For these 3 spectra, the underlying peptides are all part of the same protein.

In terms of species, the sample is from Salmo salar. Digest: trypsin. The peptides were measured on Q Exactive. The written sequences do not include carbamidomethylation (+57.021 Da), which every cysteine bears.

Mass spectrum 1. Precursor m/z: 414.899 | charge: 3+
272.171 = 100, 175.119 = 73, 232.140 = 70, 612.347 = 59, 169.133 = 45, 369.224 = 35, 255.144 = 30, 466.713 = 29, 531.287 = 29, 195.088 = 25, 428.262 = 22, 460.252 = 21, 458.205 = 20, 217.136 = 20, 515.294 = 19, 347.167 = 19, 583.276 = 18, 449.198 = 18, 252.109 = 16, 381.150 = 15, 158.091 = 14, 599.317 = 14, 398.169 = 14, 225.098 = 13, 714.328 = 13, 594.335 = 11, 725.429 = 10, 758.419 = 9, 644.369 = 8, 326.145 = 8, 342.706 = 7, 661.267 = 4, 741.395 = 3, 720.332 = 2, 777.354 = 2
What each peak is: 175.12 is y1, 232.14 is y2, 347.17 is y3, 460.25 is y4, 531.29 is y5, 644.37 is y6, 758.42 is y7, 599.32 is b5, 158.09 is y1-NH3, 741.40 is y7-NH3
Proposed peptide: LQDKNIALDGR, probability 0.99

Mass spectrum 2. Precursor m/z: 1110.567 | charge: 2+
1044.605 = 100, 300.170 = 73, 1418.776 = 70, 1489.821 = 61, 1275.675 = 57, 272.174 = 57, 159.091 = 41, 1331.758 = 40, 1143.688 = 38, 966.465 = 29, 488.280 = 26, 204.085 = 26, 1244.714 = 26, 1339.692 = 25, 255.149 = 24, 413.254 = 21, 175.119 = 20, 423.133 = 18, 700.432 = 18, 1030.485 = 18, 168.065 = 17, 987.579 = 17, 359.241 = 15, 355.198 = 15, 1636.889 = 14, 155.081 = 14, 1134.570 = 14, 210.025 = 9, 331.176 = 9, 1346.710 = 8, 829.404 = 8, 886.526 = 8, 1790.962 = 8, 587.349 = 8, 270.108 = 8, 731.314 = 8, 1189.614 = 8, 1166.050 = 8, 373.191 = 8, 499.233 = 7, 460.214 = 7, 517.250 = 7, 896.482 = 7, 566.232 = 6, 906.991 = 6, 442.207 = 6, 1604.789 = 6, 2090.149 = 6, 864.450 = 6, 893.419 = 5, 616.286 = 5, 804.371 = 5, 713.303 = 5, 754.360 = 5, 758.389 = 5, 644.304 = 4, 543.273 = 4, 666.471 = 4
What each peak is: 175.12 is y1, 359.24 is y3, 488.28 is y4, 587.35 is y5, 700.43 is y6, 886.53 is y8, 987.58 is y9, 1044.61 is y10, 1143.69 is y11, 1244.71 is y12, 1331.76 is y13, 1418.78 is y14, 1489.82 is y15, 1636.89 is y16, 1790.96 is y18, 731.31 is b7, 566.23 is b6-H2O, 713.30 is b7-H2O, 155.08 is int. GP, 159.09 is immonium W
Proposed peptide: DAWGPGFASSTVGTSVLVELAR, probability 0.99

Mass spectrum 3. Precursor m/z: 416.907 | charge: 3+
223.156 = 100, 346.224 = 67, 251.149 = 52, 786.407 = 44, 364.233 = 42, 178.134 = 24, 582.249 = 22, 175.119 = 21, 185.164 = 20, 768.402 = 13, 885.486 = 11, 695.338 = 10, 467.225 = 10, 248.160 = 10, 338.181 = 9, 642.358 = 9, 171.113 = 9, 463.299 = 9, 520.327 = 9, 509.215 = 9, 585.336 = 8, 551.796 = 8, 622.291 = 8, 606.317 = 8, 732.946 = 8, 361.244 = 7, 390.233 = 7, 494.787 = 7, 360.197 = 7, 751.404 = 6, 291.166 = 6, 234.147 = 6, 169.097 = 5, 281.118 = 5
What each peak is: 361.24 is y3, 585.34 is y5, 642.36 is y6, 786.41 is y8, 885.49 is y9, 251.15 is b2, 364.23 is b3, 463.30 is b4, 520.33 is b5, 751.40 is b8, 551.80 is b11 2+, 768.40 is y8-H2O, 346.22 is b3-H2O, 223.16 is a2
Proposed peptide: HILVGSGSHTLK, probability 0.99

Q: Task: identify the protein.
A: Transferrin receptor protein 1 (tfr1a, A0A1S3QWQ7).

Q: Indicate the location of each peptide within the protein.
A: LQDKNIALDGR (245-255), DAWGPGFASSTVGTSVLVELAR (408-429), HILVGSGSHTLK (710-721).

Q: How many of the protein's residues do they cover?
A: That is 45 of 771 residues, so 6%.